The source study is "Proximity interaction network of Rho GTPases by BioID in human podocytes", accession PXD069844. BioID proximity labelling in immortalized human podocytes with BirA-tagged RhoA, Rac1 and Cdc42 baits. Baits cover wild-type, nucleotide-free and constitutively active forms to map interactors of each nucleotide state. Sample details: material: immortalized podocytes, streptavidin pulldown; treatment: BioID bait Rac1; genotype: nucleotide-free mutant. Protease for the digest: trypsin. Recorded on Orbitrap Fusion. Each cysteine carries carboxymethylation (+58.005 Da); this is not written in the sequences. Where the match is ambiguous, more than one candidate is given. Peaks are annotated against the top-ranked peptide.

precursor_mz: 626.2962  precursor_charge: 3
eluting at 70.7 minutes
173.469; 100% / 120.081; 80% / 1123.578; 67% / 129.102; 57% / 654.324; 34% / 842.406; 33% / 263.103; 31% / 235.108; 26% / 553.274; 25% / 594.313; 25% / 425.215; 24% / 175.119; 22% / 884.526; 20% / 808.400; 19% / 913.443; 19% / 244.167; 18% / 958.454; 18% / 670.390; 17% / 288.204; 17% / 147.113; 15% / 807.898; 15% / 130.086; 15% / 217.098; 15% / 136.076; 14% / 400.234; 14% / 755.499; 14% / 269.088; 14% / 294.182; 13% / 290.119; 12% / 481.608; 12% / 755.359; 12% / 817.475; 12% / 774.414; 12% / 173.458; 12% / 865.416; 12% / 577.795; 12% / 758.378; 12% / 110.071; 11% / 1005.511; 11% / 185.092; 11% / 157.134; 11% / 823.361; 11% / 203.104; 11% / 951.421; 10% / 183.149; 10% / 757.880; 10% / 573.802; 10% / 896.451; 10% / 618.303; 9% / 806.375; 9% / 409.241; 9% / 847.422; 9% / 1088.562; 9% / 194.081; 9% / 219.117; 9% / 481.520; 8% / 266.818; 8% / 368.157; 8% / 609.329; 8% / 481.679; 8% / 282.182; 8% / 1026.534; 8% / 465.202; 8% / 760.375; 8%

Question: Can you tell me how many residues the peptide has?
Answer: Residue count: 16.

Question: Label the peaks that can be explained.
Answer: 120.081 [Imm-F], 1123.578 [y10], 654.324 [y5], 842.406 [y7], 263.103 [b2], 235.108 [a2], 553.274 [y4], 425.215 [y3], 175.119 [y1], 808.400 [y14 2+ M+1], 913.443 [y8], 807.898 [y14 2+], 136.076 [Imm-Y], 755.359 [y6], 865.416 [y15 2+], 282.182 [PLA internal], 1026.534 [y9], 465.202 [b4]

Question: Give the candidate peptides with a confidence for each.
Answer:
1. FDTTCKPLASTTQYSR (secure)

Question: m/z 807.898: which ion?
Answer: The ion y14 2+ gives the peak at m/z 807.898; it corresponds to the last 14 residues (TTCKPLASTTQYSR), charge 2+.

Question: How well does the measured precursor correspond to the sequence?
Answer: With a calculated m/z of 626.2964, the error comes to -0.3 ppm.

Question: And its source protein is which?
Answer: Myoferlin (MYOF, Q9NZM1), residues 606 to 621.